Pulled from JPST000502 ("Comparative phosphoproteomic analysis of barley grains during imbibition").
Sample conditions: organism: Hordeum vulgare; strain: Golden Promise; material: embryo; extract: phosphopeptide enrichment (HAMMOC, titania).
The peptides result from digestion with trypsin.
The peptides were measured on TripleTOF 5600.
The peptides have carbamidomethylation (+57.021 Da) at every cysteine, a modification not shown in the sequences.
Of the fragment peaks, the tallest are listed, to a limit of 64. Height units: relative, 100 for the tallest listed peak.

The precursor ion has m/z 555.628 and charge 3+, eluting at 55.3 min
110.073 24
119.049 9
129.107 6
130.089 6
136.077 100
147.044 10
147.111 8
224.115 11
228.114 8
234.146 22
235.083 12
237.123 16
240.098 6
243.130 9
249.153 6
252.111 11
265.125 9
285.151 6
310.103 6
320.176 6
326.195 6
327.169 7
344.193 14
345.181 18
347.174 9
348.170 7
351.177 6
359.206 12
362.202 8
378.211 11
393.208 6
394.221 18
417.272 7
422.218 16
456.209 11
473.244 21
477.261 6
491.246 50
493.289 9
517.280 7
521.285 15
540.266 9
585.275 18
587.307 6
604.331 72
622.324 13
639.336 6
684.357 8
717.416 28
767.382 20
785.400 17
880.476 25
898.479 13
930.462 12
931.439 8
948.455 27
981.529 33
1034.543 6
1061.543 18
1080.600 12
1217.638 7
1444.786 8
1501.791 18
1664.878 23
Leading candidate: YGLNHVTYLIEQSK
Chance of being right: 0.99
Molecular formula: C76H117N19O23; Calculated mass: 1663.8570 Da; Explained intensity: 71%; Backbone bonds with an ion: 12 of 13; Observed mass: 1663.862 Da; Residues whose order the peaks leave open: L3-N4
Matched peaks: immonium H at 110.073 | immonium Y at 136.077 | y1 at 147.111 | int NH-CO at 224.115 | y2 at 234.146 | y4-H2O(2+) at 237.123 | int NH at 252.111 | y3-H2O at 344.193 | y3-NH3 at 345.181 | int NHV at 351.177 | y6(2+) at 359.206 | y3 at 362.202 | b7(2+) at 393.208 | int GLNH at 422.218 | y4-H2O at 473.244 | y4 at 491.246 | b5 at 585.275 | y5-NH3 at 587.307 | y5 at 604.331 | b6 at 684.357 | y6 at 717.416 | b7-H2O at 767.382 | b7 at 785.400 | y7 at 880.476 | b8-H2O at 930.462 | b8-NH3 at 931.439 | b8 at 948.455 | y8 at 981.529 | b9 at 1061.543 | y9 at 1080.600 | y10 at 1217.638 | y12 at 1444.786 | y13 at 1501.791